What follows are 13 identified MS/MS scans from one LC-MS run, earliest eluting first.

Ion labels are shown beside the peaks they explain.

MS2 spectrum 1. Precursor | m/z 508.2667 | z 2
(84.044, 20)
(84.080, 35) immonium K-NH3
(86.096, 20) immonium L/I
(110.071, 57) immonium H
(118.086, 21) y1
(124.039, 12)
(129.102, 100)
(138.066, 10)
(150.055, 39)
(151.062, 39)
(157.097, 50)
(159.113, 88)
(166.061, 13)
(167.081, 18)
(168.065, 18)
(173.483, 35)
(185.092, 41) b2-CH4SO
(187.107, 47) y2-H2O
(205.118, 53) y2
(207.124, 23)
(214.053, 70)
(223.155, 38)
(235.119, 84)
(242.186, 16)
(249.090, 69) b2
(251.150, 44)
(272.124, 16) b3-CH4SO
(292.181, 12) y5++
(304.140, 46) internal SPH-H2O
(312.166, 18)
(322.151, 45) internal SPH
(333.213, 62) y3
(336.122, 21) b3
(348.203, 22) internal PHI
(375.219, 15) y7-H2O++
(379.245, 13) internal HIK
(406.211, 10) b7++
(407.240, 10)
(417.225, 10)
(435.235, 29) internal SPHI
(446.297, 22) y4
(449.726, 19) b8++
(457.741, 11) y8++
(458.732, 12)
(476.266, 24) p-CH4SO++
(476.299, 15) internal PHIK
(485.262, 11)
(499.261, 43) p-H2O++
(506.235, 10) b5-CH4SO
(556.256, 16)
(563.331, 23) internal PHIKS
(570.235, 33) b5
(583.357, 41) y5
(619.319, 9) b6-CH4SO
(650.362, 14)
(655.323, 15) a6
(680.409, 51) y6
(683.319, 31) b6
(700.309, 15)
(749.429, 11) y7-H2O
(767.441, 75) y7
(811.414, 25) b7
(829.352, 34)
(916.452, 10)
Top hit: TM(ox)SPHIKSV (very strong)
Molecular formula: C43H74N12O14S; Backbone bonds with an ion: 8 of 8; Species: Homo sapiens; Residues the ladder does not order: none

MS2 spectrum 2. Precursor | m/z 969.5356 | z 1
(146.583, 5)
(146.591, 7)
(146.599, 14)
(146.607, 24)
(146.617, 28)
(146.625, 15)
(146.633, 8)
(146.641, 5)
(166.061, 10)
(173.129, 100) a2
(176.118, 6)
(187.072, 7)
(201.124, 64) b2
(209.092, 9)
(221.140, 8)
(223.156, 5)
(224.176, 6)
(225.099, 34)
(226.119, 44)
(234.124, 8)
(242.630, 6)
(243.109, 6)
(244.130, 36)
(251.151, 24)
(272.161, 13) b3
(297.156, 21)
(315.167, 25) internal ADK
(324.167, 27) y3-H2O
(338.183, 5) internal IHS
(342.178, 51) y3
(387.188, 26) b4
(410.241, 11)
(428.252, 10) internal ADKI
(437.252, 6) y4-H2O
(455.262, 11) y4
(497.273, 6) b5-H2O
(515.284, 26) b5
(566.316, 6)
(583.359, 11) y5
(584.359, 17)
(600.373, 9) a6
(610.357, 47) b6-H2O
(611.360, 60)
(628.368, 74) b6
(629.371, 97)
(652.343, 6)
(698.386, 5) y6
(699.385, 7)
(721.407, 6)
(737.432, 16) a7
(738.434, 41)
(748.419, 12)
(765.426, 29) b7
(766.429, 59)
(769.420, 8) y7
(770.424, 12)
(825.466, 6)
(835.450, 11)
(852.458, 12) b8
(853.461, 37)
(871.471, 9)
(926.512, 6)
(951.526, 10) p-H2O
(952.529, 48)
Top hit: TVADKIHSV (very strong)
Molecular formula: C42H72N12O14; Backbone bonds with an ion: 7 of 8; Species: Homo sapiens; Residues the ladder does not order: T1-V2

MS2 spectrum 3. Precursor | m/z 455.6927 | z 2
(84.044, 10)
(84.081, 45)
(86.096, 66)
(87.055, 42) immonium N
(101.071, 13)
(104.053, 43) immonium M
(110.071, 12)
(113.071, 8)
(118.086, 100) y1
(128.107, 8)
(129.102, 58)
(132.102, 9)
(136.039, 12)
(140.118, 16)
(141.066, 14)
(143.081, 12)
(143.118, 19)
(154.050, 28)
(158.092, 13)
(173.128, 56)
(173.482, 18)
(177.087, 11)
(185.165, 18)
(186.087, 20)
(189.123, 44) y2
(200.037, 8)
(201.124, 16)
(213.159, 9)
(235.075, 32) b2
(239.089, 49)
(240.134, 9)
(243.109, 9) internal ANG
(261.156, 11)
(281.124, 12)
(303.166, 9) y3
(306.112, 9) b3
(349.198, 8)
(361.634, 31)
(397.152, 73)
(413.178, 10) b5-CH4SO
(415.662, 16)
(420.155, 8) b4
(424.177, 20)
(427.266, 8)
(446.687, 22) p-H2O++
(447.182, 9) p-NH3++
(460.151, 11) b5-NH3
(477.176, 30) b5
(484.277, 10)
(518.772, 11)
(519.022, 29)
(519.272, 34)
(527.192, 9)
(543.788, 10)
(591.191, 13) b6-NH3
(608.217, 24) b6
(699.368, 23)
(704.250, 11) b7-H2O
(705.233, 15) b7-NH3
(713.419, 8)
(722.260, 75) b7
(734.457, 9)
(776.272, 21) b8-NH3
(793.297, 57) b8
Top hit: SM(ox)ANGMNAV (very strong)
Molecular formula: C34H59N11O14S2; Backbone bonds with an ion: 7 of 8; Species: Homo sapiens; Residues the ladder does not order: S1-M2

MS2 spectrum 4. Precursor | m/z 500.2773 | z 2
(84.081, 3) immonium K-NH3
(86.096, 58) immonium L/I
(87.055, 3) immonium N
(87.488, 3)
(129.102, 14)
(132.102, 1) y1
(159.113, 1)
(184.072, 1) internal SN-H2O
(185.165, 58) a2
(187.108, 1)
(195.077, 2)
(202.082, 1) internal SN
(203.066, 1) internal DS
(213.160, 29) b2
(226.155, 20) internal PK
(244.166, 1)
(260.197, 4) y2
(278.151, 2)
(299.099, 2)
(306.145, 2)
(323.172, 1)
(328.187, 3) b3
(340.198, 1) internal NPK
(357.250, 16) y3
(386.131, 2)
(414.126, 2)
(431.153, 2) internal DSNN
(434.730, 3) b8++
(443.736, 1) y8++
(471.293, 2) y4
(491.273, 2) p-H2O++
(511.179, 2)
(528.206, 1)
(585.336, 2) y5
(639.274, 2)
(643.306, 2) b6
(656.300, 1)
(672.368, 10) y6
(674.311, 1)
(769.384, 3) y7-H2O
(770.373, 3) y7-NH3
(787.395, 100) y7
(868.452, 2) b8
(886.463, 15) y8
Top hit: LVDSNNPKI (very strong)
Molecular formula: C43H74N12O15; Backbone bonds with an ion: 8 of 8; Species: Homo sapiens; Residues the ladder does not order: none

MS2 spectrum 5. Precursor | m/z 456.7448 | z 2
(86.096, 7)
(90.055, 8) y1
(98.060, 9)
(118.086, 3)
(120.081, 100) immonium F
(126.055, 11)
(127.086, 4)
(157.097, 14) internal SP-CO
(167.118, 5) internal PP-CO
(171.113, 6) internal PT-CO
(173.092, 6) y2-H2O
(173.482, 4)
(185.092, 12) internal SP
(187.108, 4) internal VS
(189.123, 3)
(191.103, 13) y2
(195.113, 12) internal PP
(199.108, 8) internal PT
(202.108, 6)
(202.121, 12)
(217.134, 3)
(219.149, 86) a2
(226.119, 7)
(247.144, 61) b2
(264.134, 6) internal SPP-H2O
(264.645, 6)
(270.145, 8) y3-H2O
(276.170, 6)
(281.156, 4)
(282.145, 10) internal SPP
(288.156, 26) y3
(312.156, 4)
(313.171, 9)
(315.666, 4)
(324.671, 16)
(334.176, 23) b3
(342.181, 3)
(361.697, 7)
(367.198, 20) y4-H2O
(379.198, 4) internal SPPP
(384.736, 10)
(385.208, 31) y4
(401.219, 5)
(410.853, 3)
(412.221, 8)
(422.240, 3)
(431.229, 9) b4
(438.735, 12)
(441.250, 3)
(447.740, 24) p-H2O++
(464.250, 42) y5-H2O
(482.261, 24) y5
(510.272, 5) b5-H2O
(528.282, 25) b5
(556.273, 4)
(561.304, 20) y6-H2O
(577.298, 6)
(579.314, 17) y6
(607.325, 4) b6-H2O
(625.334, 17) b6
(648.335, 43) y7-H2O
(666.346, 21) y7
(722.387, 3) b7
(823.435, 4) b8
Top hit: FVSPPPPTA (very strong)
Molecular formula: C44H65N9O12; Backbone bonds with an ion: 7 of 8; Species: Homo sapiens; Residues the ladder does not order: F1-V2

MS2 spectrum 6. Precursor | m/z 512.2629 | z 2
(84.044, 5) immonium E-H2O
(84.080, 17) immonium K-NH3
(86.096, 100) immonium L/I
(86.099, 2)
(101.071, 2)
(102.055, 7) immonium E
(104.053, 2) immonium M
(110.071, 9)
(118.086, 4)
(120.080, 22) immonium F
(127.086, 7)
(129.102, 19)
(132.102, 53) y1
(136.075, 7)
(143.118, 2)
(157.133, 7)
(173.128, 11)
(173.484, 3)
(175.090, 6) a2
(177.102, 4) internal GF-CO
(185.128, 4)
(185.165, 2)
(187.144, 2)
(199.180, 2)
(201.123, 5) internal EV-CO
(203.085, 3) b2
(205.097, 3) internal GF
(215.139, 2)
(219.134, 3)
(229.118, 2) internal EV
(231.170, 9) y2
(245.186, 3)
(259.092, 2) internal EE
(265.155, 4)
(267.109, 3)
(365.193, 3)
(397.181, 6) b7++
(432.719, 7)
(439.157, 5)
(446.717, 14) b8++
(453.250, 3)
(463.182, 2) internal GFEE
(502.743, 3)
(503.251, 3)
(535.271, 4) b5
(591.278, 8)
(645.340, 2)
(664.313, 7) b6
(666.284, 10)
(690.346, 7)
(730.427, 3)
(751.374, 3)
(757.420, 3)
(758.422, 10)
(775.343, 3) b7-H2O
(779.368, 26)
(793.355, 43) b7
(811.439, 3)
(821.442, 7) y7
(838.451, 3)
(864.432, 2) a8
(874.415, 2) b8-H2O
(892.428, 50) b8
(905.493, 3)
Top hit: AMKGFEEVI (very strong)
Molecular formula: C46H74N10O14S; Backbone bonds with an ion: 5 of 8; Species: Homo sapiens; Residues the ladder does not order: A1-M2, K3-F5

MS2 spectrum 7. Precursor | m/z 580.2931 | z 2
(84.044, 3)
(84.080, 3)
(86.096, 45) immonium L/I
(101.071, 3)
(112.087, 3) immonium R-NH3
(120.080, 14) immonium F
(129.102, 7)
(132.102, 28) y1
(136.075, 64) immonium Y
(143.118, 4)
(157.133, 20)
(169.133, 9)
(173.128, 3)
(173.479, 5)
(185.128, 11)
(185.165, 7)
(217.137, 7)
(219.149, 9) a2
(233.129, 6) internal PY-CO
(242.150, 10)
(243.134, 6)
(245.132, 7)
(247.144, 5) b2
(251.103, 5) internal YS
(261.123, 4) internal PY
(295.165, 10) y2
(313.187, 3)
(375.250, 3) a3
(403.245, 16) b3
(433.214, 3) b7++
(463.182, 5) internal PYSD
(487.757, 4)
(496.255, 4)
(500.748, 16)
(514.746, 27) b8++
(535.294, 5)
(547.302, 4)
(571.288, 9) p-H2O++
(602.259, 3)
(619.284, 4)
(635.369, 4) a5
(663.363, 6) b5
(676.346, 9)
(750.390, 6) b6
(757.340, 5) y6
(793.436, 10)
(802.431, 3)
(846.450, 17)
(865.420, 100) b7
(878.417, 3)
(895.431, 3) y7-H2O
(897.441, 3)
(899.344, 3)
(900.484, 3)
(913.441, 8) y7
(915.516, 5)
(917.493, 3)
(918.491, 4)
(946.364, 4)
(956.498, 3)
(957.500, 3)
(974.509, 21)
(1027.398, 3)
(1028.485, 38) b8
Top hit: FVRPYSDYL (very strong)
Molecular formula: C56H78N12O15; Backbone bonds with an ion: 6 of 8; Species: Homo sapiens; Residues the ladder does not order: F1-V2, P4-Y5

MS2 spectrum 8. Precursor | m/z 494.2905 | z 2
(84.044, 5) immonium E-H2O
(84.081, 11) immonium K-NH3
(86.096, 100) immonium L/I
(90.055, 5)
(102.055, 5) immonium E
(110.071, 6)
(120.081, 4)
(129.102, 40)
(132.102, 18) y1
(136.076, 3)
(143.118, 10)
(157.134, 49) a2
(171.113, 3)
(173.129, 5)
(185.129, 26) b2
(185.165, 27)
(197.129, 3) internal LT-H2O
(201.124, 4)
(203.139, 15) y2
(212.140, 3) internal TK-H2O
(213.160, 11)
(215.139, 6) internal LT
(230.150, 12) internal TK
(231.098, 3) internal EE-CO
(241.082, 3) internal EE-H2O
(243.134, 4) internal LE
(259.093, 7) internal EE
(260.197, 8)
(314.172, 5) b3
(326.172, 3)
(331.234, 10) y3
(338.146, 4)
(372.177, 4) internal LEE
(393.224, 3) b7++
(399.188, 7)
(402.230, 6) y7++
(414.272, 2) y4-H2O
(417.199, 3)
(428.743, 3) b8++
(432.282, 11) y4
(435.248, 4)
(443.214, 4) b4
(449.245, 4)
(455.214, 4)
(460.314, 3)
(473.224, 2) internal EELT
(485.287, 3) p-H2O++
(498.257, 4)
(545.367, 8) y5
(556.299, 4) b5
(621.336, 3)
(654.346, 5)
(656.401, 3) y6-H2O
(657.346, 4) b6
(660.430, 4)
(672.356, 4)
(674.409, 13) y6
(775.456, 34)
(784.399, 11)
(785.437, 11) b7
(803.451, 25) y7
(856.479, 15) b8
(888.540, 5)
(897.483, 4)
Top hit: ALEELTKAL (very strong)
Molecular formula: C44H78N10O15; Backbone bonds with an ion: 7 of 8; Species: Homo sapiens; Residues the ladder does not order: A1-L2
Probably mixed in: VIDSLTVKI/2 at m/z 494.31, with b2 213.160, y2 260.197, y4 460.314, y6 660.430, y7 775.456, y8 888.540

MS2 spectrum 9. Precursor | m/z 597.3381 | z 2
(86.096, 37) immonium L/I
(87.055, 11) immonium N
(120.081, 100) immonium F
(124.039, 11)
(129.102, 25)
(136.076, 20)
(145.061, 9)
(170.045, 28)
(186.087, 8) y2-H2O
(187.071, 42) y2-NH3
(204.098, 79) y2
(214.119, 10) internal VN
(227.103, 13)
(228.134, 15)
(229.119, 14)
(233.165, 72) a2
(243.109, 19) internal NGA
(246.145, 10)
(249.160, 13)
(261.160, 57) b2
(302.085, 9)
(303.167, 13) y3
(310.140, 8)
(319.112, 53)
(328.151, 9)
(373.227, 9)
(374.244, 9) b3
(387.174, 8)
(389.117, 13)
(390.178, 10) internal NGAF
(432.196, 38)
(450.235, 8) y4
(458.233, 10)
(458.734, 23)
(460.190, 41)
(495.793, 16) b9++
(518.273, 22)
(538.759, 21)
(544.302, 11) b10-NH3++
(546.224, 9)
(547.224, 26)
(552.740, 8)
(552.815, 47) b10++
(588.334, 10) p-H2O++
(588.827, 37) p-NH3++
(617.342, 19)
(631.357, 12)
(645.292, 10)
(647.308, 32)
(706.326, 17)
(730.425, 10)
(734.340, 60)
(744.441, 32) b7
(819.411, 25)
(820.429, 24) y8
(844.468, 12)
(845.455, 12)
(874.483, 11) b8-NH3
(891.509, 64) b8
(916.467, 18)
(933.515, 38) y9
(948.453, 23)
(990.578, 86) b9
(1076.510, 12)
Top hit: FLIKNGAFVNA (very strong)
Molecular formula: C57H88N14O14; Backbone bonds with an ion: 6 of 10; Species: Homo sapiens; Residues the ladder does not order: F1-L2, K4-A7
Probably mixed in: KMISMDIEQV/2 at m/z 597.30, with y2 246.145, b3 373.227, b6 706.326, y6 734.340, b7 819.411, b8 948.453, b9 1076.510

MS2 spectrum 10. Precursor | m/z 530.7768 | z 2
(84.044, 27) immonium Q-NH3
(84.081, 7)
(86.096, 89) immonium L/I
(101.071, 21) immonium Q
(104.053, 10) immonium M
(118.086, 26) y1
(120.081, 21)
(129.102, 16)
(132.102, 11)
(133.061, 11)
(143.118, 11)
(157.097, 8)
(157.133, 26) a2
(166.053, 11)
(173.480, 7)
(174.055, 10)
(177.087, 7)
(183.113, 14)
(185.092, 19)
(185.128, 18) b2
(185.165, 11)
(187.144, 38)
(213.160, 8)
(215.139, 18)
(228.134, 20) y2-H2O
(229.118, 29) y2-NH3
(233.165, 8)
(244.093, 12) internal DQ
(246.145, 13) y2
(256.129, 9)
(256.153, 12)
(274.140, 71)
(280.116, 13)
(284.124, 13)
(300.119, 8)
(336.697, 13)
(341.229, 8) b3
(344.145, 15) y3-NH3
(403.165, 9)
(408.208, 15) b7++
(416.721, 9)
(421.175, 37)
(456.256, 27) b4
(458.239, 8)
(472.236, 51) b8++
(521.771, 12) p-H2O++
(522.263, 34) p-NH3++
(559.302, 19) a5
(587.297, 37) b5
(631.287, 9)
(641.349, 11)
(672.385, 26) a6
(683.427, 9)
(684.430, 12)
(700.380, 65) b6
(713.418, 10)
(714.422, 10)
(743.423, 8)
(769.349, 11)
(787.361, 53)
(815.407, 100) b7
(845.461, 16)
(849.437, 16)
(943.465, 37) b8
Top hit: ALRDMLDQV (very strong)
Molecular formula: C44H77N13O15S; Backbone bonds with an ion: 7 of 8; Species: Homo sapiens; Residues the ladder does not order: A1-L2

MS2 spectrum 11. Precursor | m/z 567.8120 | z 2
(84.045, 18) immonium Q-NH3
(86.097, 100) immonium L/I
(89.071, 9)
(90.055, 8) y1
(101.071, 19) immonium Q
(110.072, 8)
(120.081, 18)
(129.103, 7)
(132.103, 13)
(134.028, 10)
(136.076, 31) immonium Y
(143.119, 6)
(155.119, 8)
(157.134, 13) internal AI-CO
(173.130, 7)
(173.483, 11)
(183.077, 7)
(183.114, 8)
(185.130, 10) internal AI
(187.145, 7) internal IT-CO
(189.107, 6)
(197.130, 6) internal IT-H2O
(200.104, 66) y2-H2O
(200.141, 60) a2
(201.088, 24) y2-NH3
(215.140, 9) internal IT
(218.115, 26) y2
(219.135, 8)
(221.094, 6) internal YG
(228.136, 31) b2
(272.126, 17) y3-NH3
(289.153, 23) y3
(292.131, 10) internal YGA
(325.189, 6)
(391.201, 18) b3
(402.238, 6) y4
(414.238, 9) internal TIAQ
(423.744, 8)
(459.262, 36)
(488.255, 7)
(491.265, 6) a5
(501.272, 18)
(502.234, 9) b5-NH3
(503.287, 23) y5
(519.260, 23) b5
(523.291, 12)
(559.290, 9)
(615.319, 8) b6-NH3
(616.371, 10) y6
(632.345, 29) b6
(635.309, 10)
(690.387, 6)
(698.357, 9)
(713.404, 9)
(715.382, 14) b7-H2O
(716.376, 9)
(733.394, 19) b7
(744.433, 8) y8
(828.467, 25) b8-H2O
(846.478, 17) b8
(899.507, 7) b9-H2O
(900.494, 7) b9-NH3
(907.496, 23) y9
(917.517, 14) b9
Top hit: NLYGAITIAQA (very strong)
Molecular formula: C51H83N13O16; Backbone bonds with an ion: 8 of 10; Residues the ladder does not order: N1-L2, G4-A5

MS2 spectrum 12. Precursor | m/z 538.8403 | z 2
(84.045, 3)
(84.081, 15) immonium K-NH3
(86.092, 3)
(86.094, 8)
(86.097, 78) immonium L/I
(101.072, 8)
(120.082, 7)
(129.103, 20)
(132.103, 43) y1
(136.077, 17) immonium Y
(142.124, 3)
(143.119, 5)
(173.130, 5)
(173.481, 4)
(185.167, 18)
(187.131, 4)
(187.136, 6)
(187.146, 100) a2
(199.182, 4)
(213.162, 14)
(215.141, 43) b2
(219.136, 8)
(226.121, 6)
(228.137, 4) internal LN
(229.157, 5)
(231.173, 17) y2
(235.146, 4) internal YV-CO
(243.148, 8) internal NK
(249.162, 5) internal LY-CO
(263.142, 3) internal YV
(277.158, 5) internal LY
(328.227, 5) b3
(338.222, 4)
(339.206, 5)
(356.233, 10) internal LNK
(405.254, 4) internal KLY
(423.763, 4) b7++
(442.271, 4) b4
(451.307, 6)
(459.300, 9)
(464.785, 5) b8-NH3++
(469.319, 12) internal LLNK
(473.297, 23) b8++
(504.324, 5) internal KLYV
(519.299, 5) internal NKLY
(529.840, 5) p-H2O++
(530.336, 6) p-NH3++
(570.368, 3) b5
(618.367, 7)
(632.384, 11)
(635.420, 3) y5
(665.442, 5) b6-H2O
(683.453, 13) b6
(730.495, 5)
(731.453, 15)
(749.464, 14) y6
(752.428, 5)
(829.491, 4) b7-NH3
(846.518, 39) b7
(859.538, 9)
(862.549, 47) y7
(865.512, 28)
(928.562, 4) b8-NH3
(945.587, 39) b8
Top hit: TLLNKLYVI (very strong)
Molecular formula: C52H89N11O13; Backbone bonds with an ion: 7 of 8; Species: Homo sapiens; Residues the ladder does not order: T1-L2
Probably mixed in: VIIKYLESL/2 at m/z 539.33, with b2 213.162, y2 219.136, b6 730.495, y6 752.428, b7 859.538, y7 865.512

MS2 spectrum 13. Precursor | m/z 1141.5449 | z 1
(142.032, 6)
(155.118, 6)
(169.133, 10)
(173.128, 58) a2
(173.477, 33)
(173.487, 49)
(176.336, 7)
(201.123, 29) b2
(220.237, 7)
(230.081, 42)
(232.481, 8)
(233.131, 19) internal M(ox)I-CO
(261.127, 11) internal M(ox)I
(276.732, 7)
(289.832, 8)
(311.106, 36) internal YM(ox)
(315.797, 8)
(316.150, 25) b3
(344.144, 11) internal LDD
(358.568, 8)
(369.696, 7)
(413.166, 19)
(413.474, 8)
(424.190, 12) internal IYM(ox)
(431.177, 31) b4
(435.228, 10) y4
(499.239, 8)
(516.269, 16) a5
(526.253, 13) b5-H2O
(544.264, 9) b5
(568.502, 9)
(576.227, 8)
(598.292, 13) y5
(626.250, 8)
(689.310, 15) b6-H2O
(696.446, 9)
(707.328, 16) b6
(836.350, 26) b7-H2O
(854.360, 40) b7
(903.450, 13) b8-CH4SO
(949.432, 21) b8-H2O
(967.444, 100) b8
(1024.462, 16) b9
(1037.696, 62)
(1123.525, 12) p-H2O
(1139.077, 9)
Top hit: SLDDIYM(ox)IGV (very strong)
Molecular formula: C50H80N10O18S; Backbone bonds with an ion: 8 of 9; Species: Homo sapiens; Residues the ladder does not order: S1-L2

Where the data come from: The analysed material came from Homo sapiens. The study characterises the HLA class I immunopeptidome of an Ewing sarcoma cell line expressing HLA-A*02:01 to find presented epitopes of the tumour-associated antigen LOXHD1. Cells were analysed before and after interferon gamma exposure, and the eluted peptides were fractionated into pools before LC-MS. Experimental condition: run type: fraction series; strain: SK-N-MC expressing HLA-A*02:01; material: cells; health: Ewing sarcoma; treatment: interferon gamma; dose: 100 IU/mL; time: 24 h; extract: HLA class I peptides (bb7.2 immunoprecipitation); fraction: 2. The experiment did not involve protease digestion of the sample. The instrument in this experiment was Orbitrap Fusion; ions were fragmented by HCD.